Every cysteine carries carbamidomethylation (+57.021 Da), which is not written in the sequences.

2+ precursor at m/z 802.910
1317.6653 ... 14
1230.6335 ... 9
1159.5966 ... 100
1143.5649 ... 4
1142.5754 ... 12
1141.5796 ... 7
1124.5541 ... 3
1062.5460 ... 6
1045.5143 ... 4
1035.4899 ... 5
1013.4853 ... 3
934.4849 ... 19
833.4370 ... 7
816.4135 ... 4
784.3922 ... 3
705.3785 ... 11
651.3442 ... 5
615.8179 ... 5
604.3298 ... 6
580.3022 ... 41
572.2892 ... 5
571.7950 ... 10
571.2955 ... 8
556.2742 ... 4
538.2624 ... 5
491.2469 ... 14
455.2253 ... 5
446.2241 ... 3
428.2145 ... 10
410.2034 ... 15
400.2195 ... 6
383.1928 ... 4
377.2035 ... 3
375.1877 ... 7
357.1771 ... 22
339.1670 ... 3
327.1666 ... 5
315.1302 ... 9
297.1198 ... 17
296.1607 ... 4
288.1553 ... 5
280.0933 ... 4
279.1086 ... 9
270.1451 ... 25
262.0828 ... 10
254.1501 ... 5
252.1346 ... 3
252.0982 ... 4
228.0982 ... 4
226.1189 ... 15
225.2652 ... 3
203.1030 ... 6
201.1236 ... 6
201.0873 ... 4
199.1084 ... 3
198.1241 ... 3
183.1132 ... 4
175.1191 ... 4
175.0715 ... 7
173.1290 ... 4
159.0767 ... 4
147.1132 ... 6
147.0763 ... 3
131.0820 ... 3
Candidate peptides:
1. SSISAPQTQTINTEK (confident, 99%)
Formula: C66H113N19O27 | Matched intensity: 74% | Bonds covered: 12 of 14 | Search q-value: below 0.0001 | Precursor neutral mass: 1603.805 Da | Order not fixed by the main ion series: T13-E14
Explained peaks:
m/z 147.1132: y1
m/z 377.2035: y3
m/z 491.2469: y4
m/z 604.3298: y5
m/z 705.3785: y6
m/z 833.4370: y7
m/z 934.4849: y8
m/z 1062.5460: y9
m/z 1159.5966: y10
m/z 580.3022: y10++
m/z 1230.6335: y11
m/z 615.8179: y11++
m/z 1317.6653: y12
m/z 175.0715: b2
m/z 288.1553: b3
m/z 375.1877: b4
m/z 446.2241: b5
m/z 816.4135: y7-NH3
m/z 1045.5143: y9-NH3
m/z 1141.5796: y10-H2O
m/z 1142.5754: y10-NH3
m/z 571.2955: y10-H2O++
m/z 270.1451: b3-H2O
m/z 357.1771: b4-H2O
m/z 428.2145: b5-H2O
m/z 147.0763: a2
m/z 131.0820: internal SA-CO
m/z 159.0767: internal SA
m/z 173.1290: internal SI-CO
m/z 183.1132: internal SI-H2O
m/z 198.1241: internal PQ-CO
m/z 201.1236: internal SI
m/z 226.1189: internal PQ
m/z 327.1666: internal PQT
m/z 455.2253: internal PQTQ
m/z 556.2742: internal PQTQT
m/z 571.7950: y10-H2O++ 13C

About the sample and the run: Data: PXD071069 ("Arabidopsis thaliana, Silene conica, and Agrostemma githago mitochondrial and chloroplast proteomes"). The study asks how loss of mitochondrial tRNA and ribosomal protein genes has reshaped the mitochondrial translation machinery, by comparing proteomes of purified mitochondria, purified chloroplasts and total leaf tissue across flowering plants with different mitochondrial gene content. Two biological replicates were taken per species and sample type. This subset holds the Arabidopsis thaliana purified chloroplast replicates. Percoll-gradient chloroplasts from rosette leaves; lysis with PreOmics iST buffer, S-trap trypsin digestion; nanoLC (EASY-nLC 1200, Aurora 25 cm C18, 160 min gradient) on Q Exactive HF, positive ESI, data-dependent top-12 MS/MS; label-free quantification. Cleaved with trypsin. MS2 spectra: HCD, acquired on Q Exactive HF.